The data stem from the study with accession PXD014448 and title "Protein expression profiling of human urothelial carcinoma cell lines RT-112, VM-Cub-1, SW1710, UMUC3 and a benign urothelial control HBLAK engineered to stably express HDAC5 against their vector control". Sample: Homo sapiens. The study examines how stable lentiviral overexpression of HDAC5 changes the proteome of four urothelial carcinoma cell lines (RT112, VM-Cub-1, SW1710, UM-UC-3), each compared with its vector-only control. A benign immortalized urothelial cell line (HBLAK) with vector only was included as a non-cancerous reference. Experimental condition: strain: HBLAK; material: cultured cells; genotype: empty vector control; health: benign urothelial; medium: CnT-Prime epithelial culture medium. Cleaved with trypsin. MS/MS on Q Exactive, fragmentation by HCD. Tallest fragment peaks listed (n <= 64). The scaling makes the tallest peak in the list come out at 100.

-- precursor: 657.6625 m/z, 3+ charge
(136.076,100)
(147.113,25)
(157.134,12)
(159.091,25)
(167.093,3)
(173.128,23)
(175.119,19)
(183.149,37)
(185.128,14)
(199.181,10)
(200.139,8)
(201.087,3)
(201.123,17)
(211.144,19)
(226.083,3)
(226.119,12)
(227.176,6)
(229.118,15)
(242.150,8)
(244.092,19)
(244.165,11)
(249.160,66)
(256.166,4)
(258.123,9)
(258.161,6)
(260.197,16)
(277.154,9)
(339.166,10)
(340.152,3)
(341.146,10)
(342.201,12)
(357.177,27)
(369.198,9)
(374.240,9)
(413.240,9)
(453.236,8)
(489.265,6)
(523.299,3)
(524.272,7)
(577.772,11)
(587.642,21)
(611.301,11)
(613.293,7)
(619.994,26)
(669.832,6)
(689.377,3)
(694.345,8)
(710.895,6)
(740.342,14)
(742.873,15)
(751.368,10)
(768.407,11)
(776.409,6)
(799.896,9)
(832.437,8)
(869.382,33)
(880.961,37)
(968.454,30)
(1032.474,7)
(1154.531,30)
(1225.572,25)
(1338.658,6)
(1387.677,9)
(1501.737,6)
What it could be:
  YLQDLLAWVEENQH(cam)R (90%)
Elemental formula: C88H131N25O27 | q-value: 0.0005 | Source protein: Plectin (PLEC, Q15149) | Species: Homo sapiens | Order not fixed by the main ion series: Y1-L2, Q3-L5, N12-Q13
Peak annotations: 136.076 [imm(Y)], 157.134 [int. LA-CO], 159.091 [imm(W)], 175.119 [y1], 185.128 [int. LA], 199.181 [int. LL-CO], 201.123 [int. DL-CO], 227.176 [int. LL], 229.118 [int. DL], 242.150 [int. LQ], 244.092 [int. QD], 249.160 [a2], 258.123 [int. AW], 277.154 [b2], 342.201 [int. DLL], 357.177 [int. LQD], 369.198 [y2], 413.240 [int. DLLA], 577.772 [y8++], 611.301 [y4], 613.293 [y9++], 669.832 [y10++], 740.342 [y5], 869.382 [y6], 968.454 [y7], 1154.531 [y8], 1225.572 [y9], 1338.658 [y10]